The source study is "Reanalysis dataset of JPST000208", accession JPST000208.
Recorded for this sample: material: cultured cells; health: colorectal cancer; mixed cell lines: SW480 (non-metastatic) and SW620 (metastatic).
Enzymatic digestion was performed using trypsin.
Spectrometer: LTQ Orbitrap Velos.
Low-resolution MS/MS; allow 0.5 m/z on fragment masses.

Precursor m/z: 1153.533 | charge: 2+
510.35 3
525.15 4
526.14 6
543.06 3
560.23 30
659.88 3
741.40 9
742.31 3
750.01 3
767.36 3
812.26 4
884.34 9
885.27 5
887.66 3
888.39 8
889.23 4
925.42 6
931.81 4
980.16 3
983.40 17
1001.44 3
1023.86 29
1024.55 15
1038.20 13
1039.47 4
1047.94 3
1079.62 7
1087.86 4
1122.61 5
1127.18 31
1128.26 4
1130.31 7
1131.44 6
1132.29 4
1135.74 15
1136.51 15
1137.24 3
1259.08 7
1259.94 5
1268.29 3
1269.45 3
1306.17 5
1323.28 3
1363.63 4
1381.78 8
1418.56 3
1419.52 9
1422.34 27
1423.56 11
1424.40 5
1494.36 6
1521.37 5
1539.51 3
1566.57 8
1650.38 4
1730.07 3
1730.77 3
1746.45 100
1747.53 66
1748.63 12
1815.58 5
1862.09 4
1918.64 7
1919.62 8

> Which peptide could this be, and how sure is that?
MQKGDPQVYEELFSYSC[+57.0215]PK
Estimated confidence: almost certain
Close rivals: none in contention

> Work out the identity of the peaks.
| m/z | ion |
|---|---|
| 543.06 | b5-17 |
| 560.23 | b5 |
| 741.40 | y6 |
| 742.31 | y6 isotope |
| 767.36 | b7-18 |
| 884.34 | b8 |
| 885.27 | b8 isotope |
| 888.39 | y7 |
| 889.23 | y7 isotope |
| 983.40 | y8-18 |
| 1001.44 | y8 |
| 1023.86 | y17^2 |
| 1087.86 | y18^2 |
| 1130.31 | y9 |
| 1131.44 | y9 isotope |
| 1418.56 | b12 |
| 1422.34 | y11 |
| 1521.37 | y12 |
| 1746.45 | y14 |
| 1747.53 | y14 isotope |
| 1815.58 | b15 |
| 1918.64 | y16 |
| 1919.62 | y16 isotope |

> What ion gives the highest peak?
The ion observed at m/z 1746.45 is y14. It represents the last 14 residues (PQVYEELFSYSCPK), charge 1+.

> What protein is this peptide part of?
Eukaryotic translation initiation factor 3 subunit L (EIF3L, Q9Y262), residues 401 to 419.